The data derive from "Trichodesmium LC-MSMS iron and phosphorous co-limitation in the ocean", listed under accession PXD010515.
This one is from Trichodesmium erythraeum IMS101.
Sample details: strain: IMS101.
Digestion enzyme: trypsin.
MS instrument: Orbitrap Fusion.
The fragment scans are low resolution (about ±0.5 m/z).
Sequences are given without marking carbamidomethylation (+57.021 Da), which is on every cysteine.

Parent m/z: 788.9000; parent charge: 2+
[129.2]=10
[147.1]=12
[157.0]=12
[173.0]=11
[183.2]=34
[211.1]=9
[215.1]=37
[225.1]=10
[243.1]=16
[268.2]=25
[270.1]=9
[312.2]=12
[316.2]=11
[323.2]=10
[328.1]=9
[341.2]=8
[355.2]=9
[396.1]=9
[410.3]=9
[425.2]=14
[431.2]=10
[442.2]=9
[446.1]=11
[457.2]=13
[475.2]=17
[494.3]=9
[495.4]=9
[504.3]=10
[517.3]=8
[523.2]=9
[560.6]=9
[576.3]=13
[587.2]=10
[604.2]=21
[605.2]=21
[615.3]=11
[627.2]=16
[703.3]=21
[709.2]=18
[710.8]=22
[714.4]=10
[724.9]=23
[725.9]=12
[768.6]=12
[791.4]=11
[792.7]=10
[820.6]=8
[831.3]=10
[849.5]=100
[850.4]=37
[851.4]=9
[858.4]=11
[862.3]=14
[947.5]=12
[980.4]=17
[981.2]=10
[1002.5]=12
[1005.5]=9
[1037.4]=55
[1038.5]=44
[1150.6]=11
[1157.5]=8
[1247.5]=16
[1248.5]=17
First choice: EISPIGMPFTEEVK [almost certain, 99%]
Elemental formula: C71H113N15O23S | Calculated mass: 1575.7854 Da | Precursor error: +0.0 ppm | Explained intensity: 44% | Bonds covered: 9 of 13 | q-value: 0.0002 | Taxon: Trichodesmium erythraeum | Neutral mass: 1575.785 Da
Ion assignments: 147.1: y1 +K, 504.3: y4 +EEV, 605.2: y5 +T, 849.5: y7 +PF, 425.2: y7²⁺, 980.4: y8 +M, 1037.4: y9 +G, 1150.6: y10 +I, 1247.5: y11 +P, 243.1: b2 +EI, 129.2: y1-H2O, 587.2: y5-H2O, 831.3: y7-H2O, 225.1: b2-H2O, 312.2: b3-H2O, 215.1: a2, 850.4: y7 M+1, 981.2: y8 M+1, 1038.5: y9 M+1